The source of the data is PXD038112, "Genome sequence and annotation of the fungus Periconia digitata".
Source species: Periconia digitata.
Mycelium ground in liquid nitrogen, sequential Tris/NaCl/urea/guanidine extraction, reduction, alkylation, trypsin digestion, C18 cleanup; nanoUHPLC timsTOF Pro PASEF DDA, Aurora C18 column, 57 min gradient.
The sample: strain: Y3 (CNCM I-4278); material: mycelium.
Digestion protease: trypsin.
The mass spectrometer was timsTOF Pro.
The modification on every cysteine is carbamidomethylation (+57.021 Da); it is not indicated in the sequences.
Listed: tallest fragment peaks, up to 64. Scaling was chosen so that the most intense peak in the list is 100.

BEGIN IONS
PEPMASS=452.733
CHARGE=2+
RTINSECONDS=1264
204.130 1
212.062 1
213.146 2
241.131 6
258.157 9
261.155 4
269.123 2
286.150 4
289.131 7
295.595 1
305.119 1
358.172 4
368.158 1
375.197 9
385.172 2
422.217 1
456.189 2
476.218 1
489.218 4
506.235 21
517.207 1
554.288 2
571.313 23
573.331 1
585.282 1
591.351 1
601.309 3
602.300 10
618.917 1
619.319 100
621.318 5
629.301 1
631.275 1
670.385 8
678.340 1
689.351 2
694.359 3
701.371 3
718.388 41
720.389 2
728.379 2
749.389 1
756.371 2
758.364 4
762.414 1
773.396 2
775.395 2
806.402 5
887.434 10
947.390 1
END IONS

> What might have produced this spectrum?
#1 WVIMNGGK, probability 99%

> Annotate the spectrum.
204.130 y2, 261.155 y3, 375.197 y4, 506.235 y5, 619.319 y6, 718.388 y7, 286.150 b2, 758.364 b7, 358.172 y4-NH3, 489.218 y5-NH3, 602.300 y6-NH3, 701.371 y7-NH3, 258.157 a2

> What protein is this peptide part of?
Sm domain-containing protein (PDIGIT_LOCUS14756, A0A9W4XZ74), residues 153 to 160.

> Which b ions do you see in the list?
b2 and b7.

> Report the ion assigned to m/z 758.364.
The signal at m/z 758.364 is annotated b7: the first 7 residues (WVIMNGG), charge 1+.